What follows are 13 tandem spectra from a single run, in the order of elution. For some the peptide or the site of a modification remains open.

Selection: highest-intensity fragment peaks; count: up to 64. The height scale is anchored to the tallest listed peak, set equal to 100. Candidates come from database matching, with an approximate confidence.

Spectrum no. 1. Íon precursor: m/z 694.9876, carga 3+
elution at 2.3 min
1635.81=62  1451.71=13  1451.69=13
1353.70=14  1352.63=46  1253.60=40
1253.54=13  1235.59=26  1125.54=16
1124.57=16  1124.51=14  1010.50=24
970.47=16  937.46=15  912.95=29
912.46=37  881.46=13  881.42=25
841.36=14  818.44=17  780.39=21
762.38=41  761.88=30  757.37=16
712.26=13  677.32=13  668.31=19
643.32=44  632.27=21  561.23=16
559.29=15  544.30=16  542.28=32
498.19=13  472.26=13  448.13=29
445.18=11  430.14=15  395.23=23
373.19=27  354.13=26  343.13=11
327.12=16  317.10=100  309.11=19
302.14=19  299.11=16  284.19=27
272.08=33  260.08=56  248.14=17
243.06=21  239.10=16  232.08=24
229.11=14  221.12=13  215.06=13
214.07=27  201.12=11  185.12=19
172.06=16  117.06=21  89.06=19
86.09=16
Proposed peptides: {"[Carbamidomethyl]-SDGMLAVVENETHTFFTK": "tentative, 60%", "SD[Carbamidomethyl]GMLAVVENETHTFFTK": "doubtful, 10%"}
Too few site-determining ions to place the modification firmly.
Fragment assignments (first sequence):
ion	m/z
Imm-L/I	86.09
a1	117.06
a2	232.08
b2	260.08
int. LAV	284.19
b3	317.10
int. GMLA	373.19
y3	395.23
b4-H2O	430.14
b4	448.13
y4	542.28
b5	561.23
b6	632.27
y5	643.32
y11-NH3^2+	668.31
y13^2+	761.88
y6-H2O	762.38
y6	780.39
y14^2+	818.44
y7	881.46
y16^2+	912.46
y16^2+ isotope	912.95
y8	1010.50
y9	1124.51
y10-H2O	1235.59
y10	1253.60
y11	1352.63
y12	1451.71
y14	1635.81

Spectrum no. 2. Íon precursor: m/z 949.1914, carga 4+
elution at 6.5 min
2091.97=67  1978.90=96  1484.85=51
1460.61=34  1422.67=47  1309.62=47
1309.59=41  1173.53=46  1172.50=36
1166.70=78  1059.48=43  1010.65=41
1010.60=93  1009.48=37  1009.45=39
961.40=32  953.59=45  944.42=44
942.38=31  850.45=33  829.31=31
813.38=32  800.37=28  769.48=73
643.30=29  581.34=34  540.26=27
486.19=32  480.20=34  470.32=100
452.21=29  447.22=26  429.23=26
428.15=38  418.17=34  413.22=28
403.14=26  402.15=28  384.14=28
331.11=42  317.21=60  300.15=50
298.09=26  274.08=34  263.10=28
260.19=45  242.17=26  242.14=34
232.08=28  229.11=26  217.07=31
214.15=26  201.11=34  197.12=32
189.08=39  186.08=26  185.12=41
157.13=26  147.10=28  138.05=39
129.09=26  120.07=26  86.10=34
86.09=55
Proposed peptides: {"N[Deamidated]GSWSQGELVSENALQLSEGSPVLHYGQAC[Carbamidomethyl]FEGLK with an M+1 precursor": "tentative, 60%", "NGSWSQGELVSENALQLSEGSPVLHYGQAC[Carbamidomethyl]FEGLK with an M+2 precursor": "doubtful, 10%", "NGSWSQGELVSENALQISEGSPVLHYGQAC[Carbamidomethyl]FEGLK with an M+2 precursor": "doubtful, 10%"}
Fragment assignments (first sequence):
ion	m/z
Imm-L/I	86.10
y2	260.19
int. GEL	300.15
y3	317.21
int. GSWS	418.17
b4-H2O	428.15
y4-NH3	429.23
int. FEGL	447.22
y14^3+	540.26
b8-H2O	829.31
b9-H2O	942.38
parent-H2O^4+	944.42
y9	1009.48
b10	1059.48
y10	1172.50
y11	1309.59
y12	1422.67
b14	1460.61
y18	1978.90
y19	2091.97

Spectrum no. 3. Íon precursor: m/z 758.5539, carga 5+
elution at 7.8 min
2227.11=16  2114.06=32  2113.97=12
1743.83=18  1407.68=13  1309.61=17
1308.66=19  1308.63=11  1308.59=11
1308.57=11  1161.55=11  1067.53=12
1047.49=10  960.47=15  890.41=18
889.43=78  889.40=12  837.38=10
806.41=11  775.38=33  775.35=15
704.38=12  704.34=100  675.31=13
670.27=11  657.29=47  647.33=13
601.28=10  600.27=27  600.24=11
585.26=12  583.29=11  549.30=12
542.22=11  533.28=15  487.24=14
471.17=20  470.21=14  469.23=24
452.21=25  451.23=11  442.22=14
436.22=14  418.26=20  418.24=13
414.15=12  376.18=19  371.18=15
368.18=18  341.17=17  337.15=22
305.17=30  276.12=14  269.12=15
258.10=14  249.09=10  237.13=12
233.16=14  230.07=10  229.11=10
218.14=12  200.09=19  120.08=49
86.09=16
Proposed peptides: {"QASVTMGPSGN[Deamidated]GGAAGAFLDAALAQHVFNSANAGNDLSAK": "tentative, 50%", "QASVTMGPSGNGGAAGAFLDAALAQHVFNSANAGNDLSAK with an M+1 precursor": "doubtful, 25%"}
Either deamidation, or the instrument picked a heavier isotope.
Fragment assignments (first sequence):
ion	m/z
Imm-L/I	86.09
y2	218.14
b3-H2O	269.12
y3	305.17
b4-H2O	368.18
int. FLD	376.18
y4	418.26
y9-H2O^2+	436.22
b5-H2O	469.23
b5-NH3	470.21
int. PSGN[Deamidated]GG	471.17
b5	487.24
y5	533.28
b6-H2O	600.27
b6-NH3	601.28
y6	647.33
b7-H2O	657.29
b7	675.31
y7	704.34
y8	775.38
y9	889.43
y10	960.47
y11	1047.49
y12	1161.55
y13	1308.63
y13 isotope	1309.61
y14	1407.68
y17	1743.83
y21	2114.06
y22	2227.11

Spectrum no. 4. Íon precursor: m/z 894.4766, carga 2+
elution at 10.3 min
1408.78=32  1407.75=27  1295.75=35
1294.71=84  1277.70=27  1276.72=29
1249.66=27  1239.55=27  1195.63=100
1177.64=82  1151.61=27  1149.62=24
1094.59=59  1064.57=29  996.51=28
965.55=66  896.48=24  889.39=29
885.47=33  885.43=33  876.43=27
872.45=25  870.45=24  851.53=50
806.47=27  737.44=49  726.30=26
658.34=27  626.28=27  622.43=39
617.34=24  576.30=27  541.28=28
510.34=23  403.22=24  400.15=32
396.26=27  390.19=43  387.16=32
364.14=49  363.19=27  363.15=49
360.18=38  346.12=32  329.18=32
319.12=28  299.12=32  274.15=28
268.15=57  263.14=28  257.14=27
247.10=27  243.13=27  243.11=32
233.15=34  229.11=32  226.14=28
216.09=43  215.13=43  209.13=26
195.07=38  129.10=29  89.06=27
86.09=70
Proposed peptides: {"KPAVILDLDETVLNTF": "fairly confident, 90%"}
Molecular formula: C82H134N18O26
Peptide ends: one end was not made by the enzyme
Fragment assignments:
ion	m/z
b2-NH3	209.13
int. LNT	329.18
int. DET	346.12
y3-H2O	363.15
y3-NH3	364.14
b4	396.26
y5-NH3	576.30
b6	622.43
b7	737.44
parent-H2O^2+	885.47
b9	965.55
b10	1094.59
b11-H2O	1177.64
b11	1195.63
b12-NH3	1277.70
b12	1294.71

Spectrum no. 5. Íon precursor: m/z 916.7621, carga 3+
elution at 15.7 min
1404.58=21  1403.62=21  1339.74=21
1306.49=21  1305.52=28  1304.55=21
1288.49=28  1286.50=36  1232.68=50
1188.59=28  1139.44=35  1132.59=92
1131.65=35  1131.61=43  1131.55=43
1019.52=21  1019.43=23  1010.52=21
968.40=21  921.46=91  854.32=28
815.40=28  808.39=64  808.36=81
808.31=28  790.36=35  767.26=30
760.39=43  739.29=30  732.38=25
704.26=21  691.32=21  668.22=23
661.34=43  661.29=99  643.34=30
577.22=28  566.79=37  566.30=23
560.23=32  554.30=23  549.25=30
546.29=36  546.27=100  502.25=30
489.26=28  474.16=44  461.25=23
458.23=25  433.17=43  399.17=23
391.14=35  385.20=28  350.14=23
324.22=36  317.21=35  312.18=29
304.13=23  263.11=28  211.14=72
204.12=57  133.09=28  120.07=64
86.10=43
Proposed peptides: {"ASGEYC[Carbamidomethyl]VSTDSFVITPLIFN[Deamidated]GGDIGK": "fairly confident, 90%"}
Molecular formula: C122H186N28O42S
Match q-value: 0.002
Fragment assignments:
ion	m/z
y3	317.21
int. STDS	391.14
y9^2+	461.25
y5	489.26
y6	546.29
y11^2+	566.30
y7	661.34
b6	668.22
y8-H2O	790.36
y8	808.39
b8	854.32
y9	921.46
y11	1131.61
b11-H2O	1139.44
y12	1232.68
b12-H2O	1286.50
b12	1304.55
b13	1403.62

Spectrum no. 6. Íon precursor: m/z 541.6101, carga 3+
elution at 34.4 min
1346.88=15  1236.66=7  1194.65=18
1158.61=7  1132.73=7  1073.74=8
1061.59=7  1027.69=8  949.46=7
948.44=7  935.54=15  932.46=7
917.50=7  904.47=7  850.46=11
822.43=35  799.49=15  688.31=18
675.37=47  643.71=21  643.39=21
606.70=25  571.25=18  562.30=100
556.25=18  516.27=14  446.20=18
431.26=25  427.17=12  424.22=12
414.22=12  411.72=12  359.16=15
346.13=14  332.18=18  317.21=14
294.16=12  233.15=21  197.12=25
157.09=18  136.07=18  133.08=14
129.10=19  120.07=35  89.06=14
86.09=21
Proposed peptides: unidentified

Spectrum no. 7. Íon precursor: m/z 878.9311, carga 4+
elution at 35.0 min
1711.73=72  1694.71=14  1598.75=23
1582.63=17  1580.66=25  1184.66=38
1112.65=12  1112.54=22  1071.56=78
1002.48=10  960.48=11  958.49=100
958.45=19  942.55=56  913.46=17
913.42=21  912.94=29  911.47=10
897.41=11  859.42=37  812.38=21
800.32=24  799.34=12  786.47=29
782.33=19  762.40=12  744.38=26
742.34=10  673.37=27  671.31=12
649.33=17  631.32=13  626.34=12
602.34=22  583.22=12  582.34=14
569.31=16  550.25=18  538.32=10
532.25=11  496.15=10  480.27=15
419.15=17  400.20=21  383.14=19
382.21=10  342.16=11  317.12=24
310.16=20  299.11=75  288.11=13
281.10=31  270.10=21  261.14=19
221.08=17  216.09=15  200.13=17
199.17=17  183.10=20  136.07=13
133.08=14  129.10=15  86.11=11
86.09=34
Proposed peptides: {"[Carbamidomethyl]-GINNPSFYLYKEDQLTGSQRALSQEEILNK": "doubtful, 30%"}
Fragment assignments:
ion	m/z
Imm-L/I	86.09
y1-H2O	129.10
Imm-Y	136.07
a2	200.13
y2	261.14
b3	342.16
b12^2+	742.34
b15-H2O^2+	911.47
y24^3+	958.49
y8	960.48
y19-NH3^2+	1071.56
b13-H2O	1580.66
b13	1598.75

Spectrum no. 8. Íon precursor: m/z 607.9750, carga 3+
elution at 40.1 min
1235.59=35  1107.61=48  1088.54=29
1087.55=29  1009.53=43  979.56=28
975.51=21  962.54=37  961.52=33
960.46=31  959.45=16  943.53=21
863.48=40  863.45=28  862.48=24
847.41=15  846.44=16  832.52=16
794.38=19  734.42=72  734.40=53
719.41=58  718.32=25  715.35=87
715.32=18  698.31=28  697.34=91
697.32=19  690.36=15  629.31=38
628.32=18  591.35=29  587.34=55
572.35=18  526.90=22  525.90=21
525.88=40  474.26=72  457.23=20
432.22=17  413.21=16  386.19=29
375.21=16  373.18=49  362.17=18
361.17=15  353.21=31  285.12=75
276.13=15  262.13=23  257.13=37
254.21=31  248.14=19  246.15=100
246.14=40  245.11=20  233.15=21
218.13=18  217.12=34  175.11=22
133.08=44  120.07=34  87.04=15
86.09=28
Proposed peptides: {"HFPFVSPFQFILDAR with an M+1 precursor": "fairly confident, 85%"}
Molecular formula: C90H125N21O20
Fragment assignments:
ion	m/z
Imm-L/I	86.09
y2	246.15
a2	257.13
b2	285.12
y3	361.17
int. PFQ	373.18
y4-NH3	457.23
y4	474.26
y5	587.34
b5	628.32
b6-H2O	697.34
b6	715.35
y6	734.42
b7-H2O	794.38
y7	862.48
y7 isotope	863.48
b8	959.45
b8 isotope	960.46
y8	1009.53
b9	1087.55
y9-H2O	1088.54

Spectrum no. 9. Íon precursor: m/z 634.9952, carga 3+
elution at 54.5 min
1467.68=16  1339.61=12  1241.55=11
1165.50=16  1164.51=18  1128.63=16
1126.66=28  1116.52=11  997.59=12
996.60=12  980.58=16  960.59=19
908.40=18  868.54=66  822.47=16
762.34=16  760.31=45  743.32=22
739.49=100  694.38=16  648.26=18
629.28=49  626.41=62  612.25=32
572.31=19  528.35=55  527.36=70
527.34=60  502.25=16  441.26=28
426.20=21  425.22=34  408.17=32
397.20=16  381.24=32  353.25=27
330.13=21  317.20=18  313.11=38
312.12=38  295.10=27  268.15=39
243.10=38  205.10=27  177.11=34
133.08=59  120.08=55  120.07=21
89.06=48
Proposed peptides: {"[Carbamidomethyl]-NASIGEMFQELVPIGIK": "leaning, 70%"}
Fragment assignments:
ion	m/z
Imm-F	120.08
b2	243.10
b3-H2O	312.12
b3-NH3	313.11
y3	317.20
b3	330.13
int. PIGI	381.24
b4-H2O	425.22
b4-NH3	426.20
y5	527.36
b6-NH3	612.25
y6	626.41
b6	629.28
y7	739.49
b7-NH3	743.32
b7	760.31
y15-NH3^2+	822.47
y8	868.54
y9	996.60
y10-NH3	1126.66
b10	1164.51

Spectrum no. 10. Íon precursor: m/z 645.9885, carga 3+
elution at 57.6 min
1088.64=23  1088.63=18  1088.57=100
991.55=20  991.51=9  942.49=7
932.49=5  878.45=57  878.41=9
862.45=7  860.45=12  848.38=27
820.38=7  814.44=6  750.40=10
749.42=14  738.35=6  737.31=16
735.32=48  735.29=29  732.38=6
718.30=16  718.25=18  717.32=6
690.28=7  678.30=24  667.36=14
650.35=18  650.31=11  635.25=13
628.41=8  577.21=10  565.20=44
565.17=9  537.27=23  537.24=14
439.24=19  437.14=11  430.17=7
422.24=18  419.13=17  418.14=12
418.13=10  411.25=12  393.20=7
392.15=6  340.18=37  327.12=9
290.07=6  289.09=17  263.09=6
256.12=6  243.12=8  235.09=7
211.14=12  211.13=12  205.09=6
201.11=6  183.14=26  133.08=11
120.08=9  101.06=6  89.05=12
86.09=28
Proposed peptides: {"[Carbamidomethyl]-AC[Carbamidomethyl]EFLGIPLEVLDFQK": "leaning, 75%"}
Fragment assignments:
ion	m/z
Imm-L/I	86.09
Imm-F	120.08
b2	289.09
b3	418.14
int. C[Carbamidomethyl]EF-H2O	419.13
y3	422.24
int. C[Carbamidomethyl]EF	437.14
y4	537.27
b4	565.20
y5	650.35
int. PLEVLD	667.36
b5	678.30
b6-H2O	717.32
y6-NH3	732.38
b6	735.32
y6	749.42
b7	848.38
y7-H2O	860.45
y7	878.45
y8	991.55
y9	1088.63

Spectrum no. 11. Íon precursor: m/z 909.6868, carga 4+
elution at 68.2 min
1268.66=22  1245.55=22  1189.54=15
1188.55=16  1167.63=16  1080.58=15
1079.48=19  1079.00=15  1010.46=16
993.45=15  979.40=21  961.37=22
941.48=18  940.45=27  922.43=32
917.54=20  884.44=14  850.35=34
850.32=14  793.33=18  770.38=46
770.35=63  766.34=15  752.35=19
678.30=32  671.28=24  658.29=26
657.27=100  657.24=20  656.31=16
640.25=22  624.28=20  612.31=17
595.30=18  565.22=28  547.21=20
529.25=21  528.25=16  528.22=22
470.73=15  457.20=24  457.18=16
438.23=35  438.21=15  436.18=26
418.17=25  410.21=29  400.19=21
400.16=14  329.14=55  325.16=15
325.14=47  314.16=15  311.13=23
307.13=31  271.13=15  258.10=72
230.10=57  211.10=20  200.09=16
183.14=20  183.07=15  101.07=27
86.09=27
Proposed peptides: {"[Carbamidomethyl]-AEAQAEILGLAKQVANNFHSIQGPIQGDLEEC[Carbamidomethyl]K": "tentative, 40%"}
Fragment assignments:
ion	m/z
Imm-L/I	86.09
a1	101.07
a2	230.10
b2	258.10
int. AQA	271.13
y2	307.13
b3-H2O	311.13
b3	329.14
y3-H2O	418.17
y3	436.18
b4	457.20
b5	528.25
y4-H2O	547.21
y4	565.22
b6-NH3	640.25
b6	657.27
y5	678.30
b7-H2O	752.35
b7	770.38
y6	793.33
y7	850.35
b9-H2O	922.43
b9	940.45
y8-NH3	961.37
y19^2+	1079.00
y10	1188.55
y10 isotope	1189.54
y11	1245.55

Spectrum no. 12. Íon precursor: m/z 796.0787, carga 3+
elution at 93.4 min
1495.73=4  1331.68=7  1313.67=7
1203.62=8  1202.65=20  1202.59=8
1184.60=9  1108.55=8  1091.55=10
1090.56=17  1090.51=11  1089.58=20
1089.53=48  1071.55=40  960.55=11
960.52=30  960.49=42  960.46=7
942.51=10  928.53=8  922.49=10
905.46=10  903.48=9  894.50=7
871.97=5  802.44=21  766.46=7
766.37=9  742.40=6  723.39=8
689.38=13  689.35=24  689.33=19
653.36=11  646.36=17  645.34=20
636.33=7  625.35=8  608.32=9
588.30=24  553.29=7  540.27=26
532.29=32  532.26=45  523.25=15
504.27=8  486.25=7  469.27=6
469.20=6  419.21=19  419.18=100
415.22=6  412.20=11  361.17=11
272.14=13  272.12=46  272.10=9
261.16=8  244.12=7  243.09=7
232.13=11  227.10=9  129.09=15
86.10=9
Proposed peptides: {"[Carbamidomethyl]-VDFILPSLNQLEGTITNIEGR": "leaning, 75%"}
Fragment assignments:
ion	m/z
Imm-L/I	86.10
y2	232.13
a2	244.12
int. FI	261.16
b2	272.12
y3	361.17
b3	419.18
int. LNQL	469.27
a4	504.27
b4	532.29
int. PSLNQ	540.27
y5	588.30
b5	645.34
y6	689.35
b6	742.40
y7	802.44
y8	903.48
b8	942.51
y9	960.52
y10-H2O	1071.55
y10	1089.53
b10	1184.60
y11	1202.65
y12-NH3	1313.67

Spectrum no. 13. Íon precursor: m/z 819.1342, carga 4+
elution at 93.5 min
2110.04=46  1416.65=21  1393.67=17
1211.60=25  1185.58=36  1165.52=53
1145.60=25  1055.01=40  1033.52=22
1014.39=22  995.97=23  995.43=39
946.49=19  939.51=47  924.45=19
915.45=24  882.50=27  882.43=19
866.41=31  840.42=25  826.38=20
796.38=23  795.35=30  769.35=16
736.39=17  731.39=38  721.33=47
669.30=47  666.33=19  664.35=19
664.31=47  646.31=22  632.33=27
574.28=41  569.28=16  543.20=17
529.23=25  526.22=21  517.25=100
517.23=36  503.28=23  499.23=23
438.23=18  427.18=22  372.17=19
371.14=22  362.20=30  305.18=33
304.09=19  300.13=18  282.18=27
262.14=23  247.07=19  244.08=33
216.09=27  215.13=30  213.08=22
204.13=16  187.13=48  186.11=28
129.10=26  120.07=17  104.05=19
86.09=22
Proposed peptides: {"TLLK[Carbamidomethyl]PDDVMDGVASMIHEVGIEAMFPDGTK": "doubtful, 20%", "TLLKPD[Carbamidomethyl]DVMDGVASMIHEVGIEAMFPDGTK": "doubtful, 5%", "TLLKPDD[Carbamidomethyl]VMDGVASMIHEVGIEAMFPDGTK": "doubtful, 5%"}
Too few site-determining ions to place the modification firmly.
Fragment assignments (first sequence):
ion	m/z
Imm-M	104.05
y1-H2O	129.10
a2	187.13
b2	215.13
int. MDG	304.09
y3	305.18
int. PDGT	371.14
int. PDDV	427.18
y5-H2O	499.23
y5	517.25
y11-H2O^2+	574.28
y6-H2O	646.31
y6	664.31
y7	795.35
b7	840.42
y8	866.41
b8	939.51
y9	995.43
b19^2+	1055.01
y11	1165.52
b10	1185.58
y13	1393.67

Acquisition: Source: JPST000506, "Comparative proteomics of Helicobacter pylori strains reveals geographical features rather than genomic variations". Sample details: organism: Helicobacter pylori. Enzymatic digestion was performed using trypsin.